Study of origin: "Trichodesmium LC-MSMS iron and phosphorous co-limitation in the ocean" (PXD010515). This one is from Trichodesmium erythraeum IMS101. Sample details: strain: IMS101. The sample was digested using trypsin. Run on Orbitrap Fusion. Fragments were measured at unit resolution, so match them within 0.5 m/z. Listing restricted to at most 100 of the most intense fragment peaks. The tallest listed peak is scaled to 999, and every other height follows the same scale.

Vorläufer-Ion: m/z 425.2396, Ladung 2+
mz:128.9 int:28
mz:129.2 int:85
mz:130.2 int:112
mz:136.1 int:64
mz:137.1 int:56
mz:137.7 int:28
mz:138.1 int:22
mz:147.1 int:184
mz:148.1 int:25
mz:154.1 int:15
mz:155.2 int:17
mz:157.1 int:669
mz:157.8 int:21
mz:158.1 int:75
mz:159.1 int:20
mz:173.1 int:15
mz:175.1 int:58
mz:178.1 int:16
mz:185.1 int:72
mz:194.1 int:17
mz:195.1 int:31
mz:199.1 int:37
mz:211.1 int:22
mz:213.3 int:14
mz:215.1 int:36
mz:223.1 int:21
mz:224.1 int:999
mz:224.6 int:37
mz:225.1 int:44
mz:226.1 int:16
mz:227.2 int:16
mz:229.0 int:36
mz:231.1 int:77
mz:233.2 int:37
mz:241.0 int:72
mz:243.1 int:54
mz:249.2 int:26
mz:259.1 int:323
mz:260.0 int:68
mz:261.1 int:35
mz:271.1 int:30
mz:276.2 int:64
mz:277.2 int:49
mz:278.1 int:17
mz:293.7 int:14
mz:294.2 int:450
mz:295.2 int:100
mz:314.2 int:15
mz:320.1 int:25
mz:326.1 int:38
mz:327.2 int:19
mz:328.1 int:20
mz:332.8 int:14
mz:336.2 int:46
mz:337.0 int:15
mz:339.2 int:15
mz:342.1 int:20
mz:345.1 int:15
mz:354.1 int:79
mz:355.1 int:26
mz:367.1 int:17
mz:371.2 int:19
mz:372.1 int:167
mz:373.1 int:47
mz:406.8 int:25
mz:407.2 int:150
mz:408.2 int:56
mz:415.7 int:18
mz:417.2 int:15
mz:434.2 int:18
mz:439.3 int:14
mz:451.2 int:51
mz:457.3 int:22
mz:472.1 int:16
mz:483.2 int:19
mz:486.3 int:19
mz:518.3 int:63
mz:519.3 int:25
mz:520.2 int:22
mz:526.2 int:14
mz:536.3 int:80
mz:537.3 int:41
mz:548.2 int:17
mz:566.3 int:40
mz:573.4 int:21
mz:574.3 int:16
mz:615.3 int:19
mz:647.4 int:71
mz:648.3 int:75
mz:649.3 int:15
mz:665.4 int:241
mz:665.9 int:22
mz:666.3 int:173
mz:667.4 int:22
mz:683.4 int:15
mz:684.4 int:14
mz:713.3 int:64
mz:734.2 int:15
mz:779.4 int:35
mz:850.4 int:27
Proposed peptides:
- AIEEIFK (0.90)
Formula: C40H64N8O12
Calculated monoisotopic mass: 848.4644 Da
Cleavages seen: 5 of 6
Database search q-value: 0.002
From protein: Cytochrome P450 (Tery_0181, Q11A02)
Location: 53-59
Annotated peaks: 129.2 = y1-H2O | 130.2 = y1-NH3 | 147.1 = y1 | 157.1 = a2 | 185.1 = b2 | 276.2 = y2-H2O | 294.2 = y2 | 407.2 = y3 | 408.2 = y3 iso1 | 518.3 = y4-H2O | 536.3 = y4 | 647.4 = y5-H2O | 648.3 = y5-NH3 | 649.3 = y5-NH3 iso1 | 665.4 = y5